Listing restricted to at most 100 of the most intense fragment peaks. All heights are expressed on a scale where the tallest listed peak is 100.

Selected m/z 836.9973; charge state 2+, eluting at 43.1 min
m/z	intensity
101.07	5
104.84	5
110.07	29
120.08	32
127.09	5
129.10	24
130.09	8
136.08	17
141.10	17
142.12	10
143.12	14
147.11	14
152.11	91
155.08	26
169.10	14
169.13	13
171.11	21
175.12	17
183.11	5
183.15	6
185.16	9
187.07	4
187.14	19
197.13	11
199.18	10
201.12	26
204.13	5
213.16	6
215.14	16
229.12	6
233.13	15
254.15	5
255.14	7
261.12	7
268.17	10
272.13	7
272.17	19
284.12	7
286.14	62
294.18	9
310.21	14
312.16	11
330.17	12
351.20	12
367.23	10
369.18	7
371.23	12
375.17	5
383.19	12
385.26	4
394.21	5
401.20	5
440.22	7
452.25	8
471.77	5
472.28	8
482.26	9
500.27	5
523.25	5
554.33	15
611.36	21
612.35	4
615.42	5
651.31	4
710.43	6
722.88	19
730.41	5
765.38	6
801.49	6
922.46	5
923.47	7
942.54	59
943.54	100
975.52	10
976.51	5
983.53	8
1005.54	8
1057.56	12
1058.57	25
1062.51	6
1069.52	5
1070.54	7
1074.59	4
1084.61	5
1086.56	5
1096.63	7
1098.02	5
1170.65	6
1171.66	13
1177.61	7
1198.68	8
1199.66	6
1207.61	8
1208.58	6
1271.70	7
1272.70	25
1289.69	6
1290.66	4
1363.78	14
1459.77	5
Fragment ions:
- 147.11: y1 +K
- 204.13: y2 +G
- 554.33: y6
- 611.36: y7 +G
- 710.43: y8 +V
- 983.53: y10 +C[+57.0215]L
- 1096.63: y11 +L
- 1363.78: y14 +GPI
- 310.21: b2 +IK[+68.0262]
- 367.23: b3 +G
- 129.10: y1-H2O
- 130.09: y1-NH3
Peptide call: IK[+68.0262]GPILC[+57.0215]LVGPPGVGK
Match probability: 90%
Other candidates: n/a
Modified residues: crotonylation on K2 and carbamidomethylation on C7
Formula: C78H133N19O19S
Calculated monoisotopic mass: 1671.9746 Da
Precursor mass error: +3.3 ppm
Bonds covered: 9 of 15
Protein: Lon protease (lon, P0A9M0)
Organism: Escherichia coli
Observed mass: 1671.980 Da
Order not shown by the fragments: I1-K2, P4-I5, C7-L8, P11-V14

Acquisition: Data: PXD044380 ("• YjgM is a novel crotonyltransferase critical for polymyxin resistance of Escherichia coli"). The biological material was derived from Escherichia coli. Whole-cell protein digested with trypsin; crotonyl-lysine peptides enriched with anti-crotonyl resin; nanoLC on a 15 cm C18 column with a 40 min gradient; NSI Q Exactive Plus MS/MS. Conditions of this sample: material: whole-cell protein; genotype: wild type; extract: crotonyl-lysine peptide enrichment. Proteolysis: trypsin. Fragmented using HCD.